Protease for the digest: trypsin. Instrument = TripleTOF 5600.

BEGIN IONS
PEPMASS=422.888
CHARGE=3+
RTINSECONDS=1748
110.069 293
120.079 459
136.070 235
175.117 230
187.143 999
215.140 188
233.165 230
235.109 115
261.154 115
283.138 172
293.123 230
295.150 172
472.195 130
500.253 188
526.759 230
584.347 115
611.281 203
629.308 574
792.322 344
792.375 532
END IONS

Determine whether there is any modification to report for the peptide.
No, nothing to report.

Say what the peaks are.
175.12 (y1 +R) | 500.25 (y4 +STH) | 629.31 (y5 +E) | 792.38 (y6 +Y) | 526.76 (y8^2 +IF) | 215.14 (b2 +TL) | 295.15 (y2-NH3) | 611.28 (y5-H2O) | 187.14 (a2) | 110.07 (imm(H)) | 120.08 (imm(F))

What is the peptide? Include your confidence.
TLIFYESTHR
ID confidence: very high